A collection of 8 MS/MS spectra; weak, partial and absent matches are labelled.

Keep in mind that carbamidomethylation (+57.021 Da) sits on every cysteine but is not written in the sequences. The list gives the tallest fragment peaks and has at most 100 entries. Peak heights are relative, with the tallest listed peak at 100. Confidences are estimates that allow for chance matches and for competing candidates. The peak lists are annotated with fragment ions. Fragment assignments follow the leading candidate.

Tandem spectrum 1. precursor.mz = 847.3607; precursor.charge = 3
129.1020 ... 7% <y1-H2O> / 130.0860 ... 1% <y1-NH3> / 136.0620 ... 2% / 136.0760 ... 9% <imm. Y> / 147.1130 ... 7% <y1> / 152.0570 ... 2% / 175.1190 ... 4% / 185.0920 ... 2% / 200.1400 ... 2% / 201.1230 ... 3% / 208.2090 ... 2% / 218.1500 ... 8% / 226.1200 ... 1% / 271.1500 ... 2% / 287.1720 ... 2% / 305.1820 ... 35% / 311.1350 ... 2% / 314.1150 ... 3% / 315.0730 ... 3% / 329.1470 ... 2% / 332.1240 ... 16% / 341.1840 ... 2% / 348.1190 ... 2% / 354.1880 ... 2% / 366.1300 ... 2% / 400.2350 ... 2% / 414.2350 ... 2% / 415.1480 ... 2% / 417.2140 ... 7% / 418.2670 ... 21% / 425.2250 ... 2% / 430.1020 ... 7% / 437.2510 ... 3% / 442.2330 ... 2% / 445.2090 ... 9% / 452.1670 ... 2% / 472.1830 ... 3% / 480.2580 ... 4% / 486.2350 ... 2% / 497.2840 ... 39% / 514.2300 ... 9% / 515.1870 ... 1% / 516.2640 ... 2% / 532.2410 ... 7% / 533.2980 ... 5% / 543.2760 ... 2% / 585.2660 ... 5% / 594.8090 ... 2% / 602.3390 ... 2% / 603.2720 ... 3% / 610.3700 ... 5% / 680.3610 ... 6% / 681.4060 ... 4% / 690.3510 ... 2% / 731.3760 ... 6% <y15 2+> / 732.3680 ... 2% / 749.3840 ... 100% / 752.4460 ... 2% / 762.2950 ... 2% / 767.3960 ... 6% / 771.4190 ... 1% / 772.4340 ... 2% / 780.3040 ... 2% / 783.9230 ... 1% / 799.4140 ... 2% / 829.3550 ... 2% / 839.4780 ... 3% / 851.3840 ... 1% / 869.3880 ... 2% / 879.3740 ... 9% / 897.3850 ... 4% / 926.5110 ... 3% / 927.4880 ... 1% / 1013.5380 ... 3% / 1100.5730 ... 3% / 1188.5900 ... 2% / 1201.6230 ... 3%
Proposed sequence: S(+79.97)STGGSFYDPTAEASNGISGSSPRK, probability 0.10; or TTQN(+0.98)AASGSAPS(+79.97)AFEFDPSRFDR, probability 0.10; or TTQNAASGSAPSAFEFDPS(+79.97)RFDR with an M+1 precursor, probability 0.10

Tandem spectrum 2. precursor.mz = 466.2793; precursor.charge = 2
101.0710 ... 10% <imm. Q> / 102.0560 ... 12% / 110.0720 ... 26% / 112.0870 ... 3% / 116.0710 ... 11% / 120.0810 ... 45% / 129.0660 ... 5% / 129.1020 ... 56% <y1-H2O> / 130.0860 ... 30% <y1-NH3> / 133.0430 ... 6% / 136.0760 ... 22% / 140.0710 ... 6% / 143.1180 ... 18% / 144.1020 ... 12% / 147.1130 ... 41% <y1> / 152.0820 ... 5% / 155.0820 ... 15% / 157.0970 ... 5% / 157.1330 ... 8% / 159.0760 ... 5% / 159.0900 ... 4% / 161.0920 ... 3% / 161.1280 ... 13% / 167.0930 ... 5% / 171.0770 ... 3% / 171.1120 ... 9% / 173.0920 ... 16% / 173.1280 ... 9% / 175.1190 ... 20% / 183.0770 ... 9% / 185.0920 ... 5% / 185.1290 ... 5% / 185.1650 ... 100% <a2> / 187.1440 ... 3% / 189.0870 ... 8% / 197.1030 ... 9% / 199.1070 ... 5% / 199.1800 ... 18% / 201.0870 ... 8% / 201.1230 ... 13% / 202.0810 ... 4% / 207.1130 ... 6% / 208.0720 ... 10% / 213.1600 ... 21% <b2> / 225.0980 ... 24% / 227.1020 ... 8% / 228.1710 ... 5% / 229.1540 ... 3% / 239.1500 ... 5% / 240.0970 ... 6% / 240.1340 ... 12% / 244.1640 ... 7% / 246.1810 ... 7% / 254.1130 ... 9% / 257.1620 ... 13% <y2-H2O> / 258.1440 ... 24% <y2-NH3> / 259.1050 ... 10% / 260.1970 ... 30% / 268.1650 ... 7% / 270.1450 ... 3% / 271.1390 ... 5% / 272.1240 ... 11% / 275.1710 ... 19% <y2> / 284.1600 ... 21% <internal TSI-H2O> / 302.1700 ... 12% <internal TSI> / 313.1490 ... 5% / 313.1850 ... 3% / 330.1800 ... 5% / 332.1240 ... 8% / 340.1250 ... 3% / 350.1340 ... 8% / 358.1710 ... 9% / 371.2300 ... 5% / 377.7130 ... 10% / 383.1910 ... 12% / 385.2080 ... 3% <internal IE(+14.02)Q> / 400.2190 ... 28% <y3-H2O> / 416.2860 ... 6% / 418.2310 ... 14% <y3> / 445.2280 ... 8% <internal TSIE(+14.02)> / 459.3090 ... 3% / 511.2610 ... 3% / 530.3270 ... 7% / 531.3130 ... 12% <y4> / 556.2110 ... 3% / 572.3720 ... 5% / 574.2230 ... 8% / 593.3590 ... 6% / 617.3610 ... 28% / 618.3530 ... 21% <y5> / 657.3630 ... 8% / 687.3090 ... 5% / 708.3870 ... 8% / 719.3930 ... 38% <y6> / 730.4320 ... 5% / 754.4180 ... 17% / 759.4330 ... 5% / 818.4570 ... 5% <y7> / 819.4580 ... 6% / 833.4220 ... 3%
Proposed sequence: IVTSIE(+14.02)QK, probability 0.90
Chemical formula: C41H74N10O14

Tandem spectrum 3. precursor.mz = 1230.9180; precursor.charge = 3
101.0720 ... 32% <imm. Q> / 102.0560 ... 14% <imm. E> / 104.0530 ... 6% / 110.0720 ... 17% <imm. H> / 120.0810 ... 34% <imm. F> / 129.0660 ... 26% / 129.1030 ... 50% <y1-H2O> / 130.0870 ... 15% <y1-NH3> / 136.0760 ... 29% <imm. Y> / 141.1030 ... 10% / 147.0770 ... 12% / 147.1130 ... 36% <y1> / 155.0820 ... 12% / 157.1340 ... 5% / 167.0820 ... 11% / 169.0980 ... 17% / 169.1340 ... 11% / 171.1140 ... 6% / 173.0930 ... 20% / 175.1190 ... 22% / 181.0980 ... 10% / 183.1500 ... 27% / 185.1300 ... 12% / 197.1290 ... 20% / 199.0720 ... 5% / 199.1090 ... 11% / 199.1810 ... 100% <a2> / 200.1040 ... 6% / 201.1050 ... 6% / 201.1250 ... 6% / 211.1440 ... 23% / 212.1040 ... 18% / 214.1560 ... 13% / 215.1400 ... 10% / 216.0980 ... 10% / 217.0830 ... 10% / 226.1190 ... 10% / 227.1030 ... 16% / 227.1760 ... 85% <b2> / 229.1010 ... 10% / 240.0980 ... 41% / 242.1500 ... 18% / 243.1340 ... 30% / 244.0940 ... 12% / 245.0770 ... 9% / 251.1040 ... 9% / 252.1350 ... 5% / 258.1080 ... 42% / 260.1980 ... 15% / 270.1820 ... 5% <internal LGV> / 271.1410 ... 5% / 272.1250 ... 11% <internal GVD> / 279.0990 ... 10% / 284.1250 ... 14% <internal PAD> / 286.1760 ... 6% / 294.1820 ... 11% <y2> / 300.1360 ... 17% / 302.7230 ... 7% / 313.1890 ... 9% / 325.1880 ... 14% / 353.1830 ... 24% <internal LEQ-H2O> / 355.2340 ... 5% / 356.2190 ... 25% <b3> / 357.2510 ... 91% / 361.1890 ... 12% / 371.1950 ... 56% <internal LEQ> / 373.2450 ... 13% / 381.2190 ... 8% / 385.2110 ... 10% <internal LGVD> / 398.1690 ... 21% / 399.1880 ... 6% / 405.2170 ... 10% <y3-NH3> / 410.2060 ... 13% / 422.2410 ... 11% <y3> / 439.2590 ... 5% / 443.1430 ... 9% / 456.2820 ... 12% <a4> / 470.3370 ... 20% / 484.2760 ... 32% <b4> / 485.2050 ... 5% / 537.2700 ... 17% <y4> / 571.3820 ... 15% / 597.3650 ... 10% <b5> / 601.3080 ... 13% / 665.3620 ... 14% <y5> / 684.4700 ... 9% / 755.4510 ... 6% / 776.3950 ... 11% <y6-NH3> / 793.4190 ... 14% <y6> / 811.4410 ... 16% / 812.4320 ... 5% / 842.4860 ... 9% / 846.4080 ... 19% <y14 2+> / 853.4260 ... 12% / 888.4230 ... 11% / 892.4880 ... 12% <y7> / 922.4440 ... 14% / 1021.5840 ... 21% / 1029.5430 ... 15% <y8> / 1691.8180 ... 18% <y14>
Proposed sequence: ILEQLGVDYIDESEVLT(+79.97)PADDTYHVQKDQFK with an M+2 precursor, probability 0.80; or ILEQLGVDYIDES(+79.97)EVLTPADDTYHVQKDQFK with an M+2 precursor, probability 0.10
Too few site-determining ions to place the modification firmly.

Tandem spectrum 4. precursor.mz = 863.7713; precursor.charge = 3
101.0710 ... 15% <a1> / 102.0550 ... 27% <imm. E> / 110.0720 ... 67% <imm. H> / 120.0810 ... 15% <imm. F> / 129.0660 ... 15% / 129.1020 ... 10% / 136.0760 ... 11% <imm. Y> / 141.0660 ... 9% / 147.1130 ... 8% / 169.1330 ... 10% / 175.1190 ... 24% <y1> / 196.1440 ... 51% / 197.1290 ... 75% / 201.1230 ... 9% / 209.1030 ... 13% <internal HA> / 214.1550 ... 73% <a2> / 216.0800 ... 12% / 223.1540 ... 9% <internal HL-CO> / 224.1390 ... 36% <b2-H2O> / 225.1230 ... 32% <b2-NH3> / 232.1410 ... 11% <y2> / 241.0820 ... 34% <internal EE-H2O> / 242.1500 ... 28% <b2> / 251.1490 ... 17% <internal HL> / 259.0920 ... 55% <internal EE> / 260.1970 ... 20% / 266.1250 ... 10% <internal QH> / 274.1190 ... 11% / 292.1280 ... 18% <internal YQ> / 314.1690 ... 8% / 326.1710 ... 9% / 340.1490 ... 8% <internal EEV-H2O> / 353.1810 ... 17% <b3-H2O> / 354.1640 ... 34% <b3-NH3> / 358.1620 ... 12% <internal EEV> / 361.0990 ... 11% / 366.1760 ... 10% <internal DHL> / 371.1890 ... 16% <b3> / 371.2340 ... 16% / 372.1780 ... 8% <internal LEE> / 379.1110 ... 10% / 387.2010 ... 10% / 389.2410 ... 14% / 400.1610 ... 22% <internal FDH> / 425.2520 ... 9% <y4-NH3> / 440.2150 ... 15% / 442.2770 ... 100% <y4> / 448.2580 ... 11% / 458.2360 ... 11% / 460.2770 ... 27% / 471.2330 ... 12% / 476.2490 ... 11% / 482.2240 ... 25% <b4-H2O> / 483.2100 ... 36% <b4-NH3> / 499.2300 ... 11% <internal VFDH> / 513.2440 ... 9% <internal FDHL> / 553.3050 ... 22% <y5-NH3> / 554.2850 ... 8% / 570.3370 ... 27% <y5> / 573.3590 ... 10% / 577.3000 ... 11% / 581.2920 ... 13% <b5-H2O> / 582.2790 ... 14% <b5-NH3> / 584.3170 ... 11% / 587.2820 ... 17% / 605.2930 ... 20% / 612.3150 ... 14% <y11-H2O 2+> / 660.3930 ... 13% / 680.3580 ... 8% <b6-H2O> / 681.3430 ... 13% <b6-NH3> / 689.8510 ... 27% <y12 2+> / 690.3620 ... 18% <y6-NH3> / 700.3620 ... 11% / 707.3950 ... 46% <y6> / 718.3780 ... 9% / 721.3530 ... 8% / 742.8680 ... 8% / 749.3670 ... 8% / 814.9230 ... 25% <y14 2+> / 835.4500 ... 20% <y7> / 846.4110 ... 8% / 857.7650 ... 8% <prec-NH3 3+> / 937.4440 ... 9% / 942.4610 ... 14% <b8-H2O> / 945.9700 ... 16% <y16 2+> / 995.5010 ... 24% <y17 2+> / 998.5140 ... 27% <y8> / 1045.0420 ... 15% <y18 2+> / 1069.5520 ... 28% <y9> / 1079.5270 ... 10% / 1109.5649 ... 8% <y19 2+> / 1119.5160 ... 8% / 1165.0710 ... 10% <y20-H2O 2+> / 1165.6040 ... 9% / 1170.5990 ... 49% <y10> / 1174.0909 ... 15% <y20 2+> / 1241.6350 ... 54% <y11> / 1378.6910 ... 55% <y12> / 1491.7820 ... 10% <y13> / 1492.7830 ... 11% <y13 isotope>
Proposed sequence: QLEEVVFDHLHATAYQHQPLGR with an M+1 precursor, probability 0.99
Chemical formula: C116H174N34O34

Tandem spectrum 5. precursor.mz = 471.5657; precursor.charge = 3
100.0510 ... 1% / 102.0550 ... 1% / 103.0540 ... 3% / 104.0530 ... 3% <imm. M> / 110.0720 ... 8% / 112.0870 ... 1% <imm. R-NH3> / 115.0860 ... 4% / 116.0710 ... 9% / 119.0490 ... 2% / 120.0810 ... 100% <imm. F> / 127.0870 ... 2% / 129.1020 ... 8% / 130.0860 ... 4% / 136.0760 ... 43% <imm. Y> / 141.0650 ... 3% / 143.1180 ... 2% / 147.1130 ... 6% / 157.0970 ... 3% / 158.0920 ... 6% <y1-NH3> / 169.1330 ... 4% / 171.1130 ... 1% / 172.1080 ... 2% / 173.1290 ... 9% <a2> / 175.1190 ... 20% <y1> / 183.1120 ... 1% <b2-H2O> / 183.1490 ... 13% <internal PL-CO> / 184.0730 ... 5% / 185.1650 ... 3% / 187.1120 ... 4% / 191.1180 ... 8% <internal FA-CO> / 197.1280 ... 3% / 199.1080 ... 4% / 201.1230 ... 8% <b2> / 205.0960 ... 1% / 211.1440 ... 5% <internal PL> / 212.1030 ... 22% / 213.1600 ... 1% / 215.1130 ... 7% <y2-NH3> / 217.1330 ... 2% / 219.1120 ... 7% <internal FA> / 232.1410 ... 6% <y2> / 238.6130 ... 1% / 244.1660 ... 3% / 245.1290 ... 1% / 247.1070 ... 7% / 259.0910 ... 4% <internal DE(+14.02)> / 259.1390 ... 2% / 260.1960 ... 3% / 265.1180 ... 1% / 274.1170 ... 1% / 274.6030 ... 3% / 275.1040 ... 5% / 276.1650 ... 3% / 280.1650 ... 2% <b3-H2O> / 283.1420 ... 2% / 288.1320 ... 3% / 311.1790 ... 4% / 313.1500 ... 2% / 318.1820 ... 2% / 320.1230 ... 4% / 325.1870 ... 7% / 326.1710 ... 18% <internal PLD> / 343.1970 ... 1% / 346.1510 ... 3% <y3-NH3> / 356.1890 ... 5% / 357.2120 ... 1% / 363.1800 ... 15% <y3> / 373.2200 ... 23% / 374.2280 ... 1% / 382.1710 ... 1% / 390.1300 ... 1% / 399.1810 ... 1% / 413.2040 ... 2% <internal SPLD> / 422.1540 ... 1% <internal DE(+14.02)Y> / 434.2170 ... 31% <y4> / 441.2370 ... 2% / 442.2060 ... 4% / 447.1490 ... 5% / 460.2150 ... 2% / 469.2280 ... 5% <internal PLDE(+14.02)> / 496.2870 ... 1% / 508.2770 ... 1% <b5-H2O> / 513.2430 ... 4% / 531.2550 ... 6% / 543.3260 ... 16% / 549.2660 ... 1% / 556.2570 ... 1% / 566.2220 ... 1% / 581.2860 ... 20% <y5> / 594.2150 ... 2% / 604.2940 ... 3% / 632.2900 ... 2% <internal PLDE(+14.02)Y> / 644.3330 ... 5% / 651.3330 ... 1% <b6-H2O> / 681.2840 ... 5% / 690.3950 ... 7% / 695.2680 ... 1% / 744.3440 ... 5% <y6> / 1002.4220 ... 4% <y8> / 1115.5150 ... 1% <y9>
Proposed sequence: LSPLDE(+14.02)YFAMGR, probability 0.80; or LSPLD(+14.02)EYFAMGR, probability 0.10
Too few site-determining ions to place the modification firmly.

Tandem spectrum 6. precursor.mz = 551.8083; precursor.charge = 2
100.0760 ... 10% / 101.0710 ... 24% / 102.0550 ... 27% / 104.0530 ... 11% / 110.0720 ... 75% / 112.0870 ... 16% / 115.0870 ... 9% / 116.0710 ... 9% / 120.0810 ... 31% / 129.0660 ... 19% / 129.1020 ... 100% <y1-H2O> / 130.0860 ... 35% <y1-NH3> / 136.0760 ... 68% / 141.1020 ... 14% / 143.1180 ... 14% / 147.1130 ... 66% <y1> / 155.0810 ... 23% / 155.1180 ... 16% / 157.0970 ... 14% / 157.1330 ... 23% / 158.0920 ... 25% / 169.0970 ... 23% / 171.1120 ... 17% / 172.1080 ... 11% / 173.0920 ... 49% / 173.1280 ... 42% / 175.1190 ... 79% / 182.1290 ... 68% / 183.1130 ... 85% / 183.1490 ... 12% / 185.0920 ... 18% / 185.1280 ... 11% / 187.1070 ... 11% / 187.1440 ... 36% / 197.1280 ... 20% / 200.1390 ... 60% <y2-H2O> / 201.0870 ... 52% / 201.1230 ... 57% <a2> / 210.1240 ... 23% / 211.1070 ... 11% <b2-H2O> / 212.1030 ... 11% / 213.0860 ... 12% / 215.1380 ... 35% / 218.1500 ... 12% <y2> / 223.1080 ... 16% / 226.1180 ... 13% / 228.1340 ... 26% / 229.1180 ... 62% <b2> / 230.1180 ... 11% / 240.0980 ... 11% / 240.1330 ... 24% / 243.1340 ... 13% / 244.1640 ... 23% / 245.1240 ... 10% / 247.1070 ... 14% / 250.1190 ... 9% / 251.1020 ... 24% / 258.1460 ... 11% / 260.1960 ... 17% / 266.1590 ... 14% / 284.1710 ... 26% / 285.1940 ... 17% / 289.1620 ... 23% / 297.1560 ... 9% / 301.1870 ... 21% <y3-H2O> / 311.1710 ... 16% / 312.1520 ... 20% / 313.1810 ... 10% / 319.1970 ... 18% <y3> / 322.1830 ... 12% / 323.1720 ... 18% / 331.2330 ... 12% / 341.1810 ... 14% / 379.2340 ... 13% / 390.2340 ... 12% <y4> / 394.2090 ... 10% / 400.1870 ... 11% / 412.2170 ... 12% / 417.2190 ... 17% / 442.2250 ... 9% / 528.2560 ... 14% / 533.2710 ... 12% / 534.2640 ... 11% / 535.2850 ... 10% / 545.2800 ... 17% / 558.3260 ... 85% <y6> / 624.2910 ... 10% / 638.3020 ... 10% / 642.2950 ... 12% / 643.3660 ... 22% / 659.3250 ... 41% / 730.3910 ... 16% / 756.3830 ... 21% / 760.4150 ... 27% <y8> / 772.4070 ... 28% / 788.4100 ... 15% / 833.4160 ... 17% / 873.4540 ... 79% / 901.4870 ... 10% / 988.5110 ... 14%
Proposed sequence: IDLTTPAATAK with an M+1 precursor, probability 0.99
Chemical formula: C48H84N12O17

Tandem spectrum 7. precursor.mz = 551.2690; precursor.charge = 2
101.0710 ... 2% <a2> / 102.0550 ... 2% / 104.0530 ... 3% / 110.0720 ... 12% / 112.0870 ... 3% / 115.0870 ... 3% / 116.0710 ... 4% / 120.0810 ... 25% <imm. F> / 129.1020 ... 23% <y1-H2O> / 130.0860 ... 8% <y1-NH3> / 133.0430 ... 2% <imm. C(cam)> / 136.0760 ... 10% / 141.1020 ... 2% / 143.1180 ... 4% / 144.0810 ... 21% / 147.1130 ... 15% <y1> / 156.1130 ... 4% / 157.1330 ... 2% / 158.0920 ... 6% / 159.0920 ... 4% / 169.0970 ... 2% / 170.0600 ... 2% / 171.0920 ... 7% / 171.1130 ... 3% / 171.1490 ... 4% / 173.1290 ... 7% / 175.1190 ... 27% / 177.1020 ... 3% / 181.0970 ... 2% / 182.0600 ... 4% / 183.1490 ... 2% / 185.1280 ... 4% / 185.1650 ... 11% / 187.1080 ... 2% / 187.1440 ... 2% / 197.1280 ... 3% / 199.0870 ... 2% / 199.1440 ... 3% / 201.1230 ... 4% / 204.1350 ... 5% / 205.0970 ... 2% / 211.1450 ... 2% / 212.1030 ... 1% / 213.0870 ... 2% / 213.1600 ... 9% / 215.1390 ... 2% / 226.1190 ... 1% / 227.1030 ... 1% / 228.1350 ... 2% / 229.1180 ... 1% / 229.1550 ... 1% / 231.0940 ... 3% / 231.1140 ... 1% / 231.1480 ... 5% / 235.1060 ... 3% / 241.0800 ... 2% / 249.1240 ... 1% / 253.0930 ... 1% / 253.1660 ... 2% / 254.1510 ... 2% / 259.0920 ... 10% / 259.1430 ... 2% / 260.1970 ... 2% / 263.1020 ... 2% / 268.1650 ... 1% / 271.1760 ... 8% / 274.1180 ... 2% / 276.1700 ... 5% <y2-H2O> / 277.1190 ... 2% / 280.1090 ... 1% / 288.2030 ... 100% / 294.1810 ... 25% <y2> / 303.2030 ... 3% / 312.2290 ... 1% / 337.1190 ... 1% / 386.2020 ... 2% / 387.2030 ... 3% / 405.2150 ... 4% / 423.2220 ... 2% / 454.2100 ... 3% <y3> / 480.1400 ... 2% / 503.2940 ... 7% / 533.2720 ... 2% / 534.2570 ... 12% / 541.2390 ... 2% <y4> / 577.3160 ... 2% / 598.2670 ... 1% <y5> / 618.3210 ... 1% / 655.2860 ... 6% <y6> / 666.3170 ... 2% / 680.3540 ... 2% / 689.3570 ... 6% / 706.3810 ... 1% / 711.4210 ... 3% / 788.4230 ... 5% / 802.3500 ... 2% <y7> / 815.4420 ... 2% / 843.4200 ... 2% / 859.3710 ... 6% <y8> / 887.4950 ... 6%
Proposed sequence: AGIGFGGSCFK with an M+1 precursor, probability 0.99
Chemical formula: C49H73N13O14S

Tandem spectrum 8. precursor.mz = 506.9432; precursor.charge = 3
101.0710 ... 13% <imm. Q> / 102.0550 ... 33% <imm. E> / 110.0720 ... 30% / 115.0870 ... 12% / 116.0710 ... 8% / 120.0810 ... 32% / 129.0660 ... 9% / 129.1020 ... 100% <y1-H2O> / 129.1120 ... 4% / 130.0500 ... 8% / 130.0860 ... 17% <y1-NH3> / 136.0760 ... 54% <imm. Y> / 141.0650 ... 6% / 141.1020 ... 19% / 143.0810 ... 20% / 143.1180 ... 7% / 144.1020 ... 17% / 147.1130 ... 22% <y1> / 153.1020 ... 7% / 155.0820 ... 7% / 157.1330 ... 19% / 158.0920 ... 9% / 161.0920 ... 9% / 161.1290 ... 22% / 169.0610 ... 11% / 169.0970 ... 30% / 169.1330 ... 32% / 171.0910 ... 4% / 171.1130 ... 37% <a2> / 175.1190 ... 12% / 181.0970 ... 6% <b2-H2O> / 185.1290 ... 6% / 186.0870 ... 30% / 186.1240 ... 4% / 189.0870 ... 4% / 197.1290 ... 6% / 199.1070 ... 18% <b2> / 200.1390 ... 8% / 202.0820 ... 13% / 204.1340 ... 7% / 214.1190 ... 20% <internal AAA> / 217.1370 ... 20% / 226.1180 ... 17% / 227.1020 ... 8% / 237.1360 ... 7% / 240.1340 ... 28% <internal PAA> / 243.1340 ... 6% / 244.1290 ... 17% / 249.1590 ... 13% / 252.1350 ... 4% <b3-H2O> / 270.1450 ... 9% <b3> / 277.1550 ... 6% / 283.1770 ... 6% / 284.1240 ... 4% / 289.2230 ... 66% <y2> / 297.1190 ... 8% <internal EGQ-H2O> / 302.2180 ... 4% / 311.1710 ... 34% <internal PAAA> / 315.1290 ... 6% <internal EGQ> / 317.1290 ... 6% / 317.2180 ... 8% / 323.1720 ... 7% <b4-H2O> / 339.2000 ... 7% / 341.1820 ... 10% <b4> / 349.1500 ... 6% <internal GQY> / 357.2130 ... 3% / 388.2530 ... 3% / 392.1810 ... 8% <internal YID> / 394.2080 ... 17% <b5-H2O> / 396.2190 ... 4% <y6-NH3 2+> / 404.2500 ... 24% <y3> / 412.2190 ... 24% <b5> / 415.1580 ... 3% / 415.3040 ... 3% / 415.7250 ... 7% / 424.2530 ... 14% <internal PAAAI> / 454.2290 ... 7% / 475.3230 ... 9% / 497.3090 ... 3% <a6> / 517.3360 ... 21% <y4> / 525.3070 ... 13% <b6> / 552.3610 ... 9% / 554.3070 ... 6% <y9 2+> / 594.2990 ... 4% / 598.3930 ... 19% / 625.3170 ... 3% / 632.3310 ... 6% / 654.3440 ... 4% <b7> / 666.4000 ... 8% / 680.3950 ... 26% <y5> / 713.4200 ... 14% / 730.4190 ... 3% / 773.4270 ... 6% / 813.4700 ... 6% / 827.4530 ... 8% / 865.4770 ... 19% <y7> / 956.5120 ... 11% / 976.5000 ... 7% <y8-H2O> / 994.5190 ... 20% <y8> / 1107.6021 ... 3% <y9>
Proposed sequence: TPAAAIEGQYIDK(+14.02)K, probability 0.80; or TPAAAIEGQYID(+14.02)KK, probability 0.05
Too few site-determining ions to place the modification firmly.

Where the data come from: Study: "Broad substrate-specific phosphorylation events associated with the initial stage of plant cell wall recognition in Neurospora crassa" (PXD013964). In terms of species, the sample is from Neurospora crassa. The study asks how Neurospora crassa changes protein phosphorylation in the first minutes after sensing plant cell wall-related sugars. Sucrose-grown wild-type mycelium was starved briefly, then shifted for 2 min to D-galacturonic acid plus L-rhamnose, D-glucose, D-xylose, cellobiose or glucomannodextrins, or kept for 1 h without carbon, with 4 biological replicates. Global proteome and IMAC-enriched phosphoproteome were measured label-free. The protein sample was treated with trypsin for digestion. MS instrument: Q Exactive.